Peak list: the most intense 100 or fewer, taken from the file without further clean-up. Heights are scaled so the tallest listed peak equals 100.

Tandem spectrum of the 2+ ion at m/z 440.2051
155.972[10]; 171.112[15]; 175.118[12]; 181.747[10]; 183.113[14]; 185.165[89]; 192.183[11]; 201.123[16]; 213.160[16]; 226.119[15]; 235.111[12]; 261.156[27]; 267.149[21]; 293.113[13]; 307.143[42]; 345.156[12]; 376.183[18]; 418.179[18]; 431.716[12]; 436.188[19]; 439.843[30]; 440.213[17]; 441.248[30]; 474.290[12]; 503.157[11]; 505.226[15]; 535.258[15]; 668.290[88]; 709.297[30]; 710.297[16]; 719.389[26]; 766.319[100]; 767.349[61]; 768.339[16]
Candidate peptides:
  LGC(pam)VEC(cam)K (0.90)
Modified residues: propionamide on C3 and carbamidomethylation on C6
Elemental formula: C35H62N10O12S2
Theoretical neutral mass: 878.3990 Da
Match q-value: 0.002
Organism: Aquifex aeolicus
Neutral mass: 878.396 Da
Residues the ladder does not order: C6-K7
Assigned peaks: 171.11 is b2, 307.14 is y2, 345.16 is b3, 418.18 is y3-H2O, 436.19 is y3, 535.26 is y4, 709.30 is y5, 710.30 is y5 iso1, 766.32 is y6

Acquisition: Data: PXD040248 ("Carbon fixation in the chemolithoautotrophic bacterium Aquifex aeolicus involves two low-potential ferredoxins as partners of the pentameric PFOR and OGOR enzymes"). Organism: Aquifex aeolicus. Experimental condition: strain: VF5; material: cells; medium: SME mineral medium with H2/CO2 and thiosulfate; time: late exponential phase; extract: soluble fraction. The peptides result from digestion with trypsin. Fragmentation by HCD; spectra measured on Q Exactive.